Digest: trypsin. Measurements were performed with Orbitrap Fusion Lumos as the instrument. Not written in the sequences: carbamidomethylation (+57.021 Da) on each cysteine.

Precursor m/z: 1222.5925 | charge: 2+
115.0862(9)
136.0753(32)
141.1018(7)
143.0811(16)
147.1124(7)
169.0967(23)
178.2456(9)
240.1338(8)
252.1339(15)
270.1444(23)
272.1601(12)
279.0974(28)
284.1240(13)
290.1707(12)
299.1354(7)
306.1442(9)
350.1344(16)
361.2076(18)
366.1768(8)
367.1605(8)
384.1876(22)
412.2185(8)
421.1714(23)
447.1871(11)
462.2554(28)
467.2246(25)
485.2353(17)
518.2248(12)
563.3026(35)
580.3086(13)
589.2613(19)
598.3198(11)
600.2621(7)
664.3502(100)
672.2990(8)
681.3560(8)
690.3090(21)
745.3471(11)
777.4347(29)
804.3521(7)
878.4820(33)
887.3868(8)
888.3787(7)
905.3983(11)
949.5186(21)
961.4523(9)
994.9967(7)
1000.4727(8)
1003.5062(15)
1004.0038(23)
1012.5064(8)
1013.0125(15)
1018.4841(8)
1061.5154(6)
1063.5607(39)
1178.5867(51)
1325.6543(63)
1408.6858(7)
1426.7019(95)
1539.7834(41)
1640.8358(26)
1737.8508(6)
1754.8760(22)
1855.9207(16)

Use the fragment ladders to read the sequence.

The neutral mass is 2443.170 Da for the 2+ precursor at m/z 1222.5925.

y ions, from the C-terminus, starting at water plus a proton (19.018):
y1 147.1124: +128.0946 = K
y2 290.1707: +143.0583 = E(+14.02)
y3 361.2076: +71.0369 = A
y4 462.2554: +101.0478 = T
y5 563.3026: +101.0472 = T
y6 664.3502: +101.0476 = T
y7 777.4347: +113.0845 = L/I
y8 878.4820: +101.0473 = T
y9 949.5186: +71.0366 = A
y10 1063.5607: +114.0421 = N
y11 1178.5867: +115.0260 = D
y12 1325.6543: +147.0676 = F
y13 1426.7019: +101.0476 = T
y14 1539.7834: +113.0815 = L/I
y15 1640.8358: +101.0524 = T
y16 1754.8760: +114.0402 = N
y17 1855.9207: +101.0447 = T
From the end of the y ladder to the whole peptide (MH+): 588.26 = a stretch that the mass alone does not identify

b series | from N-terminus | start H+ (1.007):
b2 143.0811: +142.0738 = possibly A + A
b3 306.1442: +163.0631 = Y
b4 421.1714: +115.0272 = D
b5 518.2248: +97.0534 = P
b6 589.2613: +71.0365 = A
b7 690.3090: +101.0477 = T
b8 804.3521: +114.0431 = N
b9 905.3983: +101.0462 = T
b10 1018.4841: +113.0858 = L/I

That gives {142.0738}YDPATNTLTFDNATLTTTAE[+14.0157]K; these steps do not settle the rest. Leu and Ile weigh the same, so both are written L.

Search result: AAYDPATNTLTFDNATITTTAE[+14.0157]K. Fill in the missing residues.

Gap 142.0738 -> AA (142.074)
Total: 2443.175 Da calculated, 2443.170 Da from the precursor.

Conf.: highly likely
Fragment ions: y(6) at 664.3502, y(13) at 1426.7019, y(12) at 1325.6543, y(11) at 1178.5867, y(14) at 1539.7834, y(10) at 1063.5607, y(5) at 563.3026, y(8) at 878.4820, immonium Y at 136.0753, y(7) at 777.4347, y(4) at 462.2554, internal-YD at 279.0974, y(15) at 1640.8358, internal-PAT at 270.1444, internal-PA at 169.0967, y(19)-NH3++ at 1004.0038, b(4) at 421.1714, y(16) at 1754.8760, internal-PATN at 384.1876, b(7) at 690.3090, y(9) at 949.5186, b(6) at 589.2613, y(3) at 361.2076, internal-PATNT at 485.2353, b(2) at 143.0811, internal-AYD at 350.1344, y(17) at 1855.9207, internal-PAT-H2O at 252.1339, y(19)++ isotope at 1013.0125, y(19)-H2O++ at 1003.5062, internal-DPA at 284.1240, y(2)-H2O at 272.1601, b(5) at 518.2248, y(2) at 290.1707, b(9) at 905.3983, internal-AYDP at 447.1871, internal-PATNTL at 598.3198, b(3) at 306.1442, a(2) at 115.0862, y(19)++ at 1012.5064, b(9)-H2O at 887.3868, b(10)-H2O at 1000.4727, b(10) at 1018.4841, b(7)-H2O at 672.2990, internal-PA-CO at 141.1018, y(13)-H2O at 1408.6858, y(1) at 147.1124, b(8) at 804.3521, b(9)-NH3 at 888.3787, y(20)-NH3++ at 1061.5154, y(16)-NH3 at 1737.8508